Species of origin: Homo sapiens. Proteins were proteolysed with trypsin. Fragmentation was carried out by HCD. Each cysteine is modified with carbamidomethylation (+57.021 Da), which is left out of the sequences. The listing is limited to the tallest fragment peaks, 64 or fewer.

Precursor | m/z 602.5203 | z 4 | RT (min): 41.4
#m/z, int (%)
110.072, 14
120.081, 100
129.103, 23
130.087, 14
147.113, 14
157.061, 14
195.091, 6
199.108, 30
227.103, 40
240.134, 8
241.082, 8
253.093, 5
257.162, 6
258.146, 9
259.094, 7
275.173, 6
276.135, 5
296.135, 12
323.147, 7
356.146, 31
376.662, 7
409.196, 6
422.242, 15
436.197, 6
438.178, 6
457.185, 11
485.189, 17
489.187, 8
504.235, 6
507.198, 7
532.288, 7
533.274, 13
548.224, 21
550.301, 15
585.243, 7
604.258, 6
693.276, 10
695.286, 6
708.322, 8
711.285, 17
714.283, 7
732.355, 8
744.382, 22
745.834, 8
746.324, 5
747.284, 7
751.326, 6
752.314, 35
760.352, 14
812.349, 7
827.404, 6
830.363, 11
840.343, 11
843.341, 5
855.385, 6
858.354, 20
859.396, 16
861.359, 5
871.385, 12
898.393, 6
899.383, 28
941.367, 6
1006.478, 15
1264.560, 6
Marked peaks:
- y1+ +K, 147.11
- y2+ +Q, 275.17
- y3+ +F, 422.24
- y4+ +Q, 550.30
- y6+ +GH, 744.38
- y8+ +FD, 1006.48
- y10+ +EE, 1264.56
- y12++ +PE, 745.83
- y1-H2O+, 129.10
- y1-NH3+, 130.09
- y2-H2O+, 257.16
- y2-NH3+, 258.15
- y4-H2O+, 532.29
- y4-NH3+, 533.27
- b2-H2O+, 296.14
- b4-H2O+, 548.22
- b5-H2O+, 695.29
- b6-H2O+, 752.31
- b6-H2O++, 376.66
- b7-H2O+, 899.38
- int. PE-CO, 199.11
- int. PE, 227.10
- int. EE-H2O, 241.08
- int. HD, 253.09
- int. EE, 259.09
- int. QF, 276.14
- int. GHQ, 323.15
- int. PEE, 356.15
- int. RHD, 409.20
- int. DGHQ, 438.18
- int. HDFG, 457.19
- int. PEEE, 485.19
- int. PEEEFD, 747.28
- immonium H, 110.07
- immonium F, 120.08
ID: (ac)-DRHDFGFPEEEFDGHQFQK
Confidence in the match: good
Modified residues: acetylation on the N-terminus
Chemical formula: C108H143N29O35
Precursor mass error: +9.1 ppm
Matched intensity: 69%
From protein: Interferon alpha-4 (IFNA4, P05014)
Location: 55-73
Protein's organism: Homo sapiens
Observed mass: 2406.052 Da